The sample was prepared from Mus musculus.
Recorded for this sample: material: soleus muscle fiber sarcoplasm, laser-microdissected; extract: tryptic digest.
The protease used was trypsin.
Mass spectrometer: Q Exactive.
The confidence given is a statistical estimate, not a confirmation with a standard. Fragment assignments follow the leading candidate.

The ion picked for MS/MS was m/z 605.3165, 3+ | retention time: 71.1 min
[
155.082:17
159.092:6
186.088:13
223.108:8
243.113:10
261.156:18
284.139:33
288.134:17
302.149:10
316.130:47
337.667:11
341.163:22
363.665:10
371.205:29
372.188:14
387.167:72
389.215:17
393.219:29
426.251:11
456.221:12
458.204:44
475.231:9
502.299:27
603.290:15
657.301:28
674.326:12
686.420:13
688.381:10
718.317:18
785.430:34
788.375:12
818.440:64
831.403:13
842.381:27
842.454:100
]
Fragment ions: y7 = 842.454; b3-NH3 = 387.167; b2-NH3 = 316.130; b4-NH3 = 458.204; y6 = 785.430; PW internal = 284.139; y3-H2O = 371.205; y6++ = 393.219; b6-NH3 = 657.301; b8-NH3 = 842.381; y4 = 502.299; GPW internal = 341.163; y2 = 261.156; GP internal = 155.082; y3 = 389.215; b5 = 603.290; y3-NH3 = 372.188; b1 = 186.088; b7 = 788.375; b6 = 674.326; y5 = 688.381; b4 = 475.231; imm(W) = 159.092
Potential peptides:
* [Carbamidomethyl]-QFAAQANAIGPWIQNK (0.50)
Observed mass: 1812.928 Da